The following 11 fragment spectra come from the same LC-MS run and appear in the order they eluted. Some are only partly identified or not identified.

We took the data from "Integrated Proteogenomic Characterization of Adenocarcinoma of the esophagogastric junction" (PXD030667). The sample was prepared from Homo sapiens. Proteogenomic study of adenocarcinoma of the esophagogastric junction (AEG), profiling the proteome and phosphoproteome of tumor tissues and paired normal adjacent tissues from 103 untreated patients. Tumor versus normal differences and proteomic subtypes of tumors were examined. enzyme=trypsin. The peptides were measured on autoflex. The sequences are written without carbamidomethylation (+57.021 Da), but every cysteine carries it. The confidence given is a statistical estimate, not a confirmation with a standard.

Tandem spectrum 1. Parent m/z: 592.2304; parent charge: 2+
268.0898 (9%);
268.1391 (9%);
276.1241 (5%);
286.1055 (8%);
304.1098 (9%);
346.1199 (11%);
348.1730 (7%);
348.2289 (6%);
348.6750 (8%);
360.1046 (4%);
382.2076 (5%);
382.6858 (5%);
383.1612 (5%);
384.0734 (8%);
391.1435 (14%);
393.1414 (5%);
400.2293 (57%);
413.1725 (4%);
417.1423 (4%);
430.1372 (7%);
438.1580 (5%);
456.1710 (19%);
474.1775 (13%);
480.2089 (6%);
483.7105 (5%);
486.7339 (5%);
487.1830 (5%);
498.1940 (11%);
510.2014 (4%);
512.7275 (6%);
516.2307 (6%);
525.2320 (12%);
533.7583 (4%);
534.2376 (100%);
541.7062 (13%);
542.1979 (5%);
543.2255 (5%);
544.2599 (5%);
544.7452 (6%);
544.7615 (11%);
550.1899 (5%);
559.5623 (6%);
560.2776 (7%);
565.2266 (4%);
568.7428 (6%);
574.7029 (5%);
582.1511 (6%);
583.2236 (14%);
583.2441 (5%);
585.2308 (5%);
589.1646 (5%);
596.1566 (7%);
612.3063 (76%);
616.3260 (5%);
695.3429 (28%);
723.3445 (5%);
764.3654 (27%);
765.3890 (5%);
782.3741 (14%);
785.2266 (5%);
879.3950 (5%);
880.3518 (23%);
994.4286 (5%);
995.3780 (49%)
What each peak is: 400.2293 -> y3, 612.3063 -> y5, 880.3518 -> y7, 995.3780 -> y8, 498.1940 -> y8 2+, 541.7062 -> y9 2+, 304.1098 -> b3, 391.1435 -> b4, 695.3429 -> y6-H3PO4, 348.1730 -> y6-H3PO4 2+, 782.3741 -> y7-H3PO4, 286.1055 -> b3-H2O, 474.1775 -> b5-H3PO4, 583.2236 -> precursor-H2O 2+
First choice: TSDST[Phospho]PDPQR [near certain, 98%]

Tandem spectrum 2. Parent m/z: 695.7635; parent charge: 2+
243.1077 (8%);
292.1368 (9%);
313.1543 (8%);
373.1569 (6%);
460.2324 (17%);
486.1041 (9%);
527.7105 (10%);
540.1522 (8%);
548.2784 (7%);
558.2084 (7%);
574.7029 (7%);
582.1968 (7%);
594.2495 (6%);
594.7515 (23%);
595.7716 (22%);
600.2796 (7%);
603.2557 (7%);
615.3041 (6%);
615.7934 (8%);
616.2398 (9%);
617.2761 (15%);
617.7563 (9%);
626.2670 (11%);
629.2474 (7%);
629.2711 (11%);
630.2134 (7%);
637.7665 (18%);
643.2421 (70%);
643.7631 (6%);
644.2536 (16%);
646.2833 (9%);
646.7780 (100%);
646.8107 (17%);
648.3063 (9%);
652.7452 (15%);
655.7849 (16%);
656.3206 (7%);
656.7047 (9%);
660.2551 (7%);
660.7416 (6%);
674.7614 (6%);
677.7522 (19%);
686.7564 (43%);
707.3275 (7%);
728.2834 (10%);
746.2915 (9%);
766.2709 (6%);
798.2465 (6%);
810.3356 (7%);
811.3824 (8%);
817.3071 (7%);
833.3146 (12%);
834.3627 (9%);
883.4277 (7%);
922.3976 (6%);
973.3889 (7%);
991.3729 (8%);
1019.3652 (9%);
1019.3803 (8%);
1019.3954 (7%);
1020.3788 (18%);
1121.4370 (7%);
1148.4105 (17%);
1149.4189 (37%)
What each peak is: 243.1077 -> y2, 746.2915 -> y7, 833.3146 -> y8, 558.2084 -> b4, 1019.3803 -> b9, 1148.4105 -> b10, 643.2421 -> b11 2+, 728.2834 -> y7-H2O, 603.2557 -> y11-H3PO4 2+, 460.2324 -> b4-H3PO4, 594.2495 -> b11-H3PO4 2+, 646.7780 -> precursor-H3PO4 2+, 686.7564 -> precursor-H2O 2+
First choice: SRS[Phospho]FSSSAEEHS [toss-up, 55%] or S[Phospho]RSFSSSAEEHS [toss-up, 45%]
The site of the modification is ambiguous.

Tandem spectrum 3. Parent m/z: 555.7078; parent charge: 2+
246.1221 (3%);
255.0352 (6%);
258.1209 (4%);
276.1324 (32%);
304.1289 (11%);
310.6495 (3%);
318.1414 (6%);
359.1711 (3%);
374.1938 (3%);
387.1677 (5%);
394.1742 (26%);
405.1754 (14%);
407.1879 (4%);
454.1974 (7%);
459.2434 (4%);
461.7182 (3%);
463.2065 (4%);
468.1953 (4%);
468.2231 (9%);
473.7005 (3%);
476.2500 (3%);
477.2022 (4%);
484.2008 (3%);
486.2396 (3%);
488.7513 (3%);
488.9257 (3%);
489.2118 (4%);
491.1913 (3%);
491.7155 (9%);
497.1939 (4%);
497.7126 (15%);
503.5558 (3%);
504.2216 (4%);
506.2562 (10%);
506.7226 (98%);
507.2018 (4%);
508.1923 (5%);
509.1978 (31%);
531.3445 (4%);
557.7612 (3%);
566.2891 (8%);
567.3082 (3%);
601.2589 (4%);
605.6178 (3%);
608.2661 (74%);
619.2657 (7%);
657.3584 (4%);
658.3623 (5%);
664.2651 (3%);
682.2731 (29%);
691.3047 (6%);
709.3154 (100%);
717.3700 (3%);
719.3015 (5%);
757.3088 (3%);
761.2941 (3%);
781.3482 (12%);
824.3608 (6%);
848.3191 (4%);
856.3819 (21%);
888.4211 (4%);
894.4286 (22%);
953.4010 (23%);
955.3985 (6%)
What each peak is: 394.1742 -> y3, 509.1978 -> y4, 608.2661 -> y5, 709.3154 -> y6, 856.3819 -> y7, 255.0352 -> b2, 491.1913 -> y4-H2O, 691.3047 -> y6-H2O, 463.2065 -> y8-H3PO4 2+, 304.1289 -> b3-H3PO4, 405.1754 -> b4-H3PO4, 619.2657 -> b6-H3PO4, 506.7226 -> precursor-H3PO4 2+
First choice: SS[Phospho]FTVDCSK [likely, 80%] or S[Phospho]SFTVDCSK [long shot, 15%]
The site of the modification is ambiguous.

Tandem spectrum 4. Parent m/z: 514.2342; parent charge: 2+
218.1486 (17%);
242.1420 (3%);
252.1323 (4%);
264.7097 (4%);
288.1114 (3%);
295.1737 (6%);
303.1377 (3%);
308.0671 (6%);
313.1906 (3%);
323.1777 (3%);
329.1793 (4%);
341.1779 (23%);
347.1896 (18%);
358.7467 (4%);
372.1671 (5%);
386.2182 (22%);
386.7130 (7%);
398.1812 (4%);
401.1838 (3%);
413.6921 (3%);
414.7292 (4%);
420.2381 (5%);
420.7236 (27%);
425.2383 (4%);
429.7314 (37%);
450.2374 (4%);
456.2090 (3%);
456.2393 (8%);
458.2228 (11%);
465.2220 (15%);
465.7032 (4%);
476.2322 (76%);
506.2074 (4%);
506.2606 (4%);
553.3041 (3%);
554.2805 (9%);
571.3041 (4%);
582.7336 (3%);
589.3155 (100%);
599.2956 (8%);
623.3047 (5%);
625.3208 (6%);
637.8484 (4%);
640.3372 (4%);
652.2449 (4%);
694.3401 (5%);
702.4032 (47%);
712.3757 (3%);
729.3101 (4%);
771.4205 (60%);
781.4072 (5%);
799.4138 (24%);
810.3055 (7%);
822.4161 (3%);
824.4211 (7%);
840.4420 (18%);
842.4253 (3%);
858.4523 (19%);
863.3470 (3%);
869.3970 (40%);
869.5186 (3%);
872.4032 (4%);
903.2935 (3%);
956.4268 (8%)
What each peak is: 218.1486 -> y2, 347.1896 -> y3, 476.2322 -> y4, 589.3155 -> y5, 702.4032 -> y6, 869.3970 -> y7, 956.4268 -> y8, 329.1793 -> y3-H2O, 458.2228 -> y4-H2O, 571.3041 -> y5-H2O, 771.4205 -> y7-H3PO4, 858.4523 -> y8-H3PO4, 429.7314 -> y8-H3PO4 2+, 341.1779 -> b4-H3PO4, 863.3470 -> b8-H2O
First choice: ASS[Phospho]LIEEAK [near certain, 99%]

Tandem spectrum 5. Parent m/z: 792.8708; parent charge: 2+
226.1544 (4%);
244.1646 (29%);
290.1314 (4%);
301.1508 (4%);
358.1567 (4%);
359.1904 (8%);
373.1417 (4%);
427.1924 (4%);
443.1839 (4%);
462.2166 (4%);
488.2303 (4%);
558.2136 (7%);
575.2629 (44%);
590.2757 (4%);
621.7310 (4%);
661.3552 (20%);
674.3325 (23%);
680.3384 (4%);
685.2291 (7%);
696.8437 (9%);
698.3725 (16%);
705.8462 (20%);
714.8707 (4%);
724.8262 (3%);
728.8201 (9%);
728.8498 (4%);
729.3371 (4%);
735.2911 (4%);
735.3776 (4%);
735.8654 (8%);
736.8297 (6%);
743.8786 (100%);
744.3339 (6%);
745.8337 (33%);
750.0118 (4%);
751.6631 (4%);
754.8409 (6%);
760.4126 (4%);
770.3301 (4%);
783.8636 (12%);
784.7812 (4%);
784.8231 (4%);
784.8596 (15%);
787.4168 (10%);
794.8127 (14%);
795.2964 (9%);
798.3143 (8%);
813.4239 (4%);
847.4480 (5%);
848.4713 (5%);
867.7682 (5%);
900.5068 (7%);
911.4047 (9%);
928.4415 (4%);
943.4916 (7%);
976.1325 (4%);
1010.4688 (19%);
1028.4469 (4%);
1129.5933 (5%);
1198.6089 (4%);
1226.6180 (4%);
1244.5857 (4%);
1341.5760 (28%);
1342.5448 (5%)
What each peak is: 244.1646 -> y2, 359.1904 -> y3, 488.2303 -> y4, 575.2629 -> y5, 674.3325 -> y6, 787.4168 -> y7, 900.5068 -> y8, 1129.5933 -> y10, 728.8201 -> y12 2+, 685.2291 -> b5, 798.3143 -> b6, 911.4047 -> b7, 1010.4688 -> b8, 1341.5760 -> b11, 226.1544 -> y2-H2O, 1198.6089 -> y11-H3PO4, 358.1567 -> b3-H3PO4, 813.4239 -> b7-H3PO4, 743.8786 -> precursor-H3PO4 2+, 783.8636 -> precursor-H2O 2+
First choice: KCS[Phospho]TQLLVSEDPK [very likely, 95%]

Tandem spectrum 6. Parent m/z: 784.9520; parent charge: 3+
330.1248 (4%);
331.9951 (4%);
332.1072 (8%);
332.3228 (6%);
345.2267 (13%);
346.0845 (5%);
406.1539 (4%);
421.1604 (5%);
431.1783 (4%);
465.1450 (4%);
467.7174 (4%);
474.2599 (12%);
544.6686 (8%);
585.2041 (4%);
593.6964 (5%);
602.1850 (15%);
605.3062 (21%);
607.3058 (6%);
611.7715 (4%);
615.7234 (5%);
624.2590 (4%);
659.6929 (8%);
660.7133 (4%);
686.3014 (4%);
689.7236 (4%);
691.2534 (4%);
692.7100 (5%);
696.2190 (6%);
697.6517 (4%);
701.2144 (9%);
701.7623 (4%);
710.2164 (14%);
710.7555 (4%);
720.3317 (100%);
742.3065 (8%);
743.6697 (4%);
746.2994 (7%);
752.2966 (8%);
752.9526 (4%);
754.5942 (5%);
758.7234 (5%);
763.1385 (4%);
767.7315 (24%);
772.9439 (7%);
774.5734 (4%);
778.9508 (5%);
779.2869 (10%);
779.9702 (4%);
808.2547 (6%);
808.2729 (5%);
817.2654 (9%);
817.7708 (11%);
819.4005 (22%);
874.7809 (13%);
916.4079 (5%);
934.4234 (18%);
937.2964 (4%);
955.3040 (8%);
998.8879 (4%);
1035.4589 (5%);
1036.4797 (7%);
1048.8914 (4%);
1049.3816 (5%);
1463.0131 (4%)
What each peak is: 345.2267 -> y3, 474.2599 -> y4, 605.3062 -> y5, 720.3317 -> y6, 819.4005 -> y7, 934.4234 -> y8, 467.7174 -> y8 2+, 1035.4589 -> y9, 544.6686 -> b9 2+, 602.1850 -> b10 2+, 659.6929 -> b11 2+, 710.2164 -> b12 2+, 767.7315 -> b13 2+, 817.2654 -> b14 2+, 874.7809 -> b15 2+, 916.4079 -> y8-H2O, 624.2590 -> y11-H2O 2+, 998.8879 -> y18-H3PO4 2+, 955.3040 -> b8-H2O, 701.2144 -> b12-H2O 2+, 758.7234 -> b13-H2O 2+, 808.2729 -> b14-H2O 2+, 752.2966 -> precursor-H3PO4 3+, 778.9508 -> precursor-H2O 3+, 779.2869 -> precursor-NH3 3+, 332.1072 -> internal-DDT, 346.0845 -> internal-DDD, 431.1783 -> internal-DTDV, 817.7708 -> b14 2+ isotope
First choice: EEGRCS[Phospho]SSDDDTDVDMEGLR [toss-up, 45%] or EEGRCSS[Phospho]SDDDTDVDMEGLR [long shot, 30%] or EEGRCSSS[Phospho]DDDTDVDMEGLR [long shot, 25%]
The site of the modification is ambiguous.

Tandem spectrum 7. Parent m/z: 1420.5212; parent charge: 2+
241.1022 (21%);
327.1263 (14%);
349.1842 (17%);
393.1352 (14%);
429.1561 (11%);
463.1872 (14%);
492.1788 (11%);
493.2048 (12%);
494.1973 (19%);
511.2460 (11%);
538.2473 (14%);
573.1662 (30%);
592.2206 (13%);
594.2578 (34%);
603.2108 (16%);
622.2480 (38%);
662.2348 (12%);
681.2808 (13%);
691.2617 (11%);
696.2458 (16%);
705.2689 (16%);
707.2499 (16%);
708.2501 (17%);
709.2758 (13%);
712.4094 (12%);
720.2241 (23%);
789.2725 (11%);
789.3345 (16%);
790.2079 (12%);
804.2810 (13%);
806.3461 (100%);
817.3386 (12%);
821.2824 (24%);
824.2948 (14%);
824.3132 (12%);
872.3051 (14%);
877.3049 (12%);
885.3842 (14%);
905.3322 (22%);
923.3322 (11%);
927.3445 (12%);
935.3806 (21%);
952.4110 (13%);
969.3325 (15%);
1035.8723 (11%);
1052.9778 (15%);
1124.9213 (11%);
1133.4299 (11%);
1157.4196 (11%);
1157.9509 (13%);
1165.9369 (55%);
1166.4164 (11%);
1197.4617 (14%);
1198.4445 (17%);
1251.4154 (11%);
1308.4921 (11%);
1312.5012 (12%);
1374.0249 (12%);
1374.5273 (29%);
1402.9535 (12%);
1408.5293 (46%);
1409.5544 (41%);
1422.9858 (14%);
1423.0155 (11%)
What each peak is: 349.1842 -> y3, 594.2578 -> y6, 806.3461 -> y8, 935.3806 -> y9, 1197.4617 -> y11, 1408.5293 -> y13, 824.2948 -> b7, 789.3345 -> y8-NH3, 720.2241 -> b6-NH3, 592.2206 -> internal-PESDY, 603.2108 -> internal-PNDM[Oxidation]E, 707.2499 -> internal-PESDYD
First choice: QNST[Phospho]PESDYDNTPNDM[Oxidation]EPDGMGSSR [toss-up, 50%] or QNS[Phospho]TPESDYDNTPNDM[Oxidation]EPDGMGSSR [long shot, 25%] or QNSTPESDYDNT[Phospho]PNDM[Oxidation]EPDGMGSSR [long shot, 5%]
The site of the modification is ambiguous.

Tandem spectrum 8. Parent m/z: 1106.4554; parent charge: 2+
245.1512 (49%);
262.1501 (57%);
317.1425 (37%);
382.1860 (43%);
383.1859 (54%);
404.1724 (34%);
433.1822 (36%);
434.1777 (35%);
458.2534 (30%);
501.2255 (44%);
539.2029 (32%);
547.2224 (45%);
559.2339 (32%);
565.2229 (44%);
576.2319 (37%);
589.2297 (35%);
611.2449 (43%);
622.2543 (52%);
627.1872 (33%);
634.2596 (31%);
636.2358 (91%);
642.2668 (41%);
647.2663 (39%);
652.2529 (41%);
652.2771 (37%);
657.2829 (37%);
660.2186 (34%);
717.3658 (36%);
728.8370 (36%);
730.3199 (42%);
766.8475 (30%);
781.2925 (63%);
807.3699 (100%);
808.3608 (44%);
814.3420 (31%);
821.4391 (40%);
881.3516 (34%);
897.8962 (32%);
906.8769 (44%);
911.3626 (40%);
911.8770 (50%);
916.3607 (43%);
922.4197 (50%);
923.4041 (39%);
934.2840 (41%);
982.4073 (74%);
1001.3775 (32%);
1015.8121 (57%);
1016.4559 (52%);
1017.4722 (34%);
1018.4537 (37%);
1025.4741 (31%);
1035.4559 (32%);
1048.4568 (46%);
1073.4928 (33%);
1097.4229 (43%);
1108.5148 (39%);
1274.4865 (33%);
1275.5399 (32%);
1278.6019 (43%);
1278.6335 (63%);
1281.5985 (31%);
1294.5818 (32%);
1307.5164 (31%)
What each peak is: 262.1501 -> y2, 807.3699 -> y7, 1278.6335 -> y11, 881.3516 -> y15 2+, 982.4073 -> y17 2+, 565.2229 -> b5, 652.2529 -> b6, 934.2840 -> b8, 382.1860 -> y3-NH3, 1017.4722 -> y9-NH3, 433.1822 -> b4-H2O, 501.2255 -> b5-CH4SO, 547.2224 -> b5-H2O, 634.2596 -> b6-H2O, 1274.4865 -> b11-NH3, 1097.4229 -> precursor-H2O 2+, 317.1425 -> internal-TTN, 404.1724 -> internal-TTNS
First choice: TM[Oxidation]TTNSS[Phospho]DPFLNSGTYHSR [toss-up, 45%] or T[Phospho]M[Oxidation]TTNSSDPFLNSGTYHSR [long shot, 25%] or TM[Oxidation]TTNS[Phospho]SDPFLNSGTYHSR [long shot, 15%]
The site of the modification is ambiguous.

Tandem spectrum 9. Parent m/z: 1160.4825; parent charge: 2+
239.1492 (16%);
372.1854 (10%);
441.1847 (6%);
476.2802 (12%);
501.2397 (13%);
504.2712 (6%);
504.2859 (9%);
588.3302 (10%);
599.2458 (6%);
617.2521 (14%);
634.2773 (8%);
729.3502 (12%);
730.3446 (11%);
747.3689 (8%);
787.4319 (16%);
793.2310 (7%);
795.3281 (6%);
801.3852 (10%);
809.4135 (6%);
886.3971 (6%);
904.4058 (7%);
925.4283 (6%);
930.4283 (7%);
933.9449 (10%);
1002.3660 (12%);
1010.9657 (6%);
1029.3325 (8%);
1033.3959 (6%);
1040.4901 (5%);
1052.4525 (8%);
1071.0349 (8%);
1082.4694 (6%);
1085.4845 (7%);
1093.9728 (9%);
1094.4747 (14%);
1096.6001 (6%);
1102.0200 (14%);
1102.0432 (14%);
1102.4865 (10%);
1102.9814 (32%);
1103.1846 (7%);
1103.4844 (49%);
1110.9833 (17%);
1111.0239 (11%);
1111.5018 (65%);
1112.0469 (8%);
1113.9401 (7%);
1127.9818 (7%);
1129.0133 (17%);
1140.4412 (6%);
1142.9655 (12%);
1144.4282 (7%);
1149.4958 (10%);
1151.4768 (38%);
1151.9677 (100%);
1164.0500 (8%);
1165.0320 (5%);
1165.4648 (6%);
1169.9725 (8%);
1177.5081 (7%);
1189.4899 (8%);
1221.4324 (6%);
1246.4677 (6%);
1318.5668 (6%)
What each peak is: 504.2712 -> y4, 1002.3660 -> y8, 372.1854 -> b3, 634.2773 -> b5, 747.3689 -> b6, 1318.5668 -> b11, 904.4058 -> y8-H3PO4, 239.1492 -> b2-H2O, 501.2397 -> b4-H2O, 617.2521 -> b5-NH3, 729.3502 -> b6-H2O, 730.3446 -> b6-NH3, 801.3852 -> b7-NH3, 930.4283 -> b8-NH3, 795.3281 -> b14-H3PO4 2+, 1111.5018 -> precursor-H3PO4 2+, 1151.4768 -> precursor-H2O 2+, 1151.9677 -> precursor-NH3 2+
First choice: QKDFDIAEQNESS[Phospho]DEESLR [toss-up, 50%] or QKDFDIAEQNES[Phospho]SDEESLR [long shot, 30%] or QKDFDIAEQNESSDEES[Phospho]LR [long shot, 5%]
The site of the modification is ambiguous.

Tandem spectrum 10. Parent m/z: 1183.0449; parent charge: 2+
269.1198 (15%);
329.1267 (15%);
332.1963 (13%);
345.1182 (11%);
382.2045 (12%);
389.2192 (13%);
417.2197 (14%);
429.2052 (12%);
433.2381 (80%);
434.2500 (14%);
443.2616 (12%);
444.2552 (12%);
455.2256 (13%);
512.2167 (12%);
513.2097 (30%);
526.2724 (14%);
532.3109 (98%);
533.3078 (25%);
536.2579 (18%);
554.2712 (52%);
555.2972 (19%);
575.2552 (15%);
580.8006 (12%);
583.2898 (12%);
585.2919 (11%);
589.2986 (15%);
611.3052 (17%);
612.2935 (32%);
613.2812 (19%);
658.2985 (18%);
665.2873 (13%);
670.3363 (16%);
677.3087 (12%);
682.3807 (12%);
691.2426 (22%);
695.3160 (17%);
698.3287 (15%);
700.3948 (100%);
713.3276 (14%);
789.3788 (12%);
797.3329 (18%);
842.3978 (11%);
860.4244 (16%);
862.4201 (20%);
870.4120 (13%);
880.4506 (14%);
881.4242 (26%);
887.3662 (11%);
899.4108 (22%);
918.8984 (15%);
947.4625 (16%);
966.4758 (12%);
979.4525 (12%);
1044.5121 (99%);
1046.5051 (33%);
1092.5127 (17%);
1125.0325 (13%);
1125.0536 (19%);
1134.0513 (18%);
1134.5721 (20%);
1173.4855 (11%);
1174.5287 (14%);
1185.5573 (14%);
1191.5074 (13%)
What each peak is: 332.1963 -> y3, 433.2381 -> y4, 532.3109 -> y5, 700.3948 -> y7, 860.4244 -> y8, 947.4625 -> y9, 1044.5121 -> y10, 417.2197 -> b4, 554.2712 -> b5, 611.3052 -> b6, 698.3287 -> b7, 682.3807 -> y7-H2O, 536.2579 -> b5-H2O, 880.4506 -> b9-H2O, 389.2192 -> a4, 670.3363 -> a7, 1134.0513 -> precursor-H3PO4 2+, 1174.5287 -> precursor-NH3 2+, 329.1267 -> internal-CPA, 513.2097 -> internal-PSCPA
First choice: VSMVHGSSLET[Phospho]LPSCPAVTGQK [toss-up, 45%] or VSMVHGSS[Phospho]LETLPSCPAVTGQK [toss-up, 45%] or VSMVHGS[Phospho]SLETLPSCPAVTGQK [long shot, 5%]
The site of the modification is ambiguous.

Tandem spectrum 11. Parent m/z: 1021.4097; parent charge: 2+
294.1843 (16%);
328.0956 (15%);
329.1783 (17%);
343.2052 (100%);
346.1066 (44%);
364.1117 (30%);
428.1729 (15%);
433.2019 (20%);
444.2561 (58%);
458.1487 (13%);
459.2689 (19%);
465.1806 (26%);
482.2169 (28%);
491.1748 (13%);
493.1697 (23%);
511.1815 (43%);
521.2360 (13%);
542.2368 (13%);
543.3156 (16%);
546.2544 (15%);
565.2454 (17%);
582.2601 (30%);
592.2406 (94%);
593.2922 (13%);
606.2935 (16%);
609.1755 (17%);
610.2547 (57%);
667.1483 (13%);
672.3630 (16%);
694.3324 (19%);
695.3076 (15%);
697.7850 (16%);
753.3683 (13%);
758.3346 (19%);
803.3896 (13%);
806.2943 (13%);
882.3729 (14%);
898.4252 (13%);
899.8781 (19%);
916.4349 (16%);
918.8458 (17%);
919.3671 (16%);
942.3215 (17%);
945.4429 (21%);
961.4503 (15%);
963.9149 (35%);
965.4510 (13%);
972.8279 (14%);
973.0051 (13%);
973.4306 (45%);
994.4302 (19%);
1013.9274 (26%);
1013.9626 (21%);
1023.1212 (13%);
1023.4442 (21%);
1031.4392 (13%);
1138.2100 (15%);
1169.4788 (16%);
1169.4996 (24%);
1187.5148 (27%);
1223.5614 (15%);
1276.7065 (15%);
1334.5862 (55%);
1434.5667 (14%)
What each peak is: 343.2052 -> y3, 444.2561 -> y4, 543.3156 -> y5, 672.3630 -> y6, 916.4349 -> y8, 1031.4392 -> y9, 364.1117 -> b3, 511.1815 -> b4, 610.2547 -> b5, 898.4252 -> y8-H2O, 1187.5148 -> y11-H3PO4, 1334.5862 -> y12-H3PO4, 346.1066 -> b3-H2O, 493.1697 -> b4-H2O, 546.2544 -> b5-CH4SO, 592.2406 -> b5-H2O
First choice: ESM[Oxidation]FVFS[Phospho]SDDEEVTPAR [likely, 70%] or ESM[Oxidation]FVFSS[Phospho]DDEEVTPAR [long shot, 25%]
The site of the modification is ambiguous.